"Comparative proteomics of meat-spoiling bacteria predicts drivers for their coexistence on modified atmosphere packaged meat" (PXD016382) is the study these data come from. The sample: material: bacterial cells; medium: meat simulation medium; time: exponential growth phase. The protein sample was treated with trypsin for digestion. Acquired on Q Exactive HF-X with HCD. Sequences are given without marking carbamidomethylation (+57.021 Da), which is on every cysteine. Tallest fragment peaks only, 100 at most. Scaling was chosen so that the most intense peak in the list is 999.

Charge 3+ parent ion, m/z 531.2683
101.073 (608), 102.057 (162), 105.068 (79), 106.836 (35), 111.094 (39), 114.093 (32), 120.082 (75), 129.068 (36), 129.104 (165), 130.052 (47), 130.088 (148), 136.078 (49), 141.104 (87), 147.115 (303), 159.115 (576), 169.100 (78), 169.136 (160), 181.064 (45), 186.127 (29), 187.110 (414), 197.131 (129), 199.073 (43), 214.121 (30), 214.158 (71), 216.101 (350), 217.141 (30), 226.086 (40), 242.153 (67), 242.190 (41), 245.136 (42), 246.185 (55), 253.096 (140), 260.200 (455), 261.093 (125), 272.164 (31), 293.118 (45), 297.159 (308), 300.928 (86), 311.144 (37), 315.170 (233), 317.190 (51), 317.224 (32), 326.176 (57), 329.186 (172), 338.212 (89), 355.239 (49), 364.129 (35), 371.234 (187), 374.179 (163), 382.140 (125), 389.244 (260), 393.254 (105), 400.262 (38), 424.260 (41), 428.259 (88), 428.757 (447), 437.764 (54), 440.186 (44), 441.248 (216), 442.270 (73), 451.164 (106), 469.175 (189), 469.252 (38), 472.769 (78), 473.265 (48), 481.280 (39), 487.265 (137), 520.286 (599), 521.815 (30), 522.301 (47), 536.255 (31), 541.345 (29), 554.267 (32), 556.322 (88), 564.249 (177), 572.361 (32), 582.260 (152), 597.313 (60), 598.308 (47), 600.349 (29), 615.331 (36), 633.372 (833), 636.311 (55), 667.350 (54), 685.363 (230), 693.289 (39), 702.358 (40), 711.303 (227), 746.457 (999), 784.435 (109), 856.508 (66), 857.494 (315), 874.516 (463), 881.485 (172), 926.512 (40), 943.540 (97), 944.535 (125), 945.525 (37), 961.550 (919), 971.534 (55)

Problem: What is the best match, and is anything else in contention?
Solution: DHESLEPVEYFVK (confidence 0.99)

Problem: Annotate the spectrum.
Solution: 102.057 = Imm-E, 120.082 = Imm-F, 129.104 = y1-H2O, 130.088 = y1-NH3, 136.078 = Imm-Y, 147.115 = y1, 197.131 = y3 2+, 226.086 = b4-H2O 2+, 246.185 = y2, 253.096 = b2, 326.176 = int EPV, 364.129 = b3-H2O, 382.140 = b3, 393.254 = y3, 440.186 = int EYF, 441.248 = y7 2+, 451.164 = b4-H2O, 469.175 = b4, 554.267 = a5, 556.322 = y4, 564.249 = b5-H2O, 582.260 = b5, 597.313 = y10-NH3 2+, 636.311 = int PVEYF, 667.350 = y5-H2O, 685.363 = y5, 693.289 = b6-H2O, 711.303 = b6, 784.435 = y6, 881.485 = y7
Apparently also in the isolation window: VSQLLMELK, charge 2, m/z 530.81; its peaks: 187.110 = b2, 260.200 = y2, 315.170 = b3, 389.244 = y3, 428.259 = b4, 520.286 = y4, 541.345 = b5, 633.372 = y5, 746.457 = y6, 874.516 = y7, 961.550 = y8